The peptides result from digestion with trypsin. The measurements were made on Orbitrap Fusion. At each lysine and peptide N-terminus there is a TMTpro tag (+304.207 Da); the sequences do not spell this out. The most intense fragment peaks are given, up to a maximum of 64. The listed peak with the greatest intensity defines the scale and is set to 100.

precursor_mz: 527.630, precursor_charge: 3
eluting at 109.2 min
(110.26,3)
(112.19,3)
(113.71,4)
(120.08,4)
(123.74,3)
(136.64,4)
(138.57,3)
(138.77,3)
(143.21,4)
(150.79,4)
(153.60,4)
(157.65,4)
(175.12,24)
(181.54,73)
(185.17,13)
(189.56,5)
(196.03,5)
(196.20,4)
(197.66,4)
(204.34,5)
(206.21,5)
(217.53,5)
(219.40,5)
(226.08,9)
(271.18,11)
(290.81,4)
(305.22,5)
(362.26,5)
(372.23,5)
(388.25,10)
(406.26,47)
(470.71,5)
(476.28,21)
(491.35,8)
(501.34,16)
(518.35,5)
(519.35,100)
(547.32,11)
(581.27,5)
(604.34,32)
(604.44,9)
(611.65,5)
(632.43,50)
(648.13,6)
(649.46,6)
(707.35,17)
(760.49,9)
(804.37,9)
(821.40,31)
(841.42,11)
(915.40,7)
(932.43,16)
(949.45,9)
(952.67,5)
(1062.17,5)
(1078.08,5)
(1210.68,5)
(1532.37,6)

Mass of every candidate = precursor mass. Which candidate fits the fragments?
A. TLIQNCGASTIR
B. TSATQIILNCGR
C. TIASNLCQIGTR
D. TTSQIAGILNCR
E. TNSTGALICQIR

Result: A, TLIQNCGASTIR. Matched b and y ions per candidate: 11 for A, 2 for B, 3 for C, 2 for D and 2 for E.

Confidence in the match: 99%
Ions assigned:
m/z 175.12: y(1)
m/z 476.28: y(4)
m/z 547.32: y(5)
m/z 604.34: y(6)
m/z 707.35: y(7)
m/z 821.40: y(8)
m/z 949.45: y(9)
m/z 406.26: b(1)
m/z 519.35: b(2)
m/z 632.43: b(3)
m/z 760.49: b(4)
m/z 271.18: y(2)-NH3
m/z 372.23: y(3)-NH3
m/z 804.37: y(8)-NH3
m/z 932.43: y(9)-NH3
m/z 501.34: b(2)-H2O
m/z 491.35: a(2)
m/z 604.44: a(3)
m/z 305.22: tag ion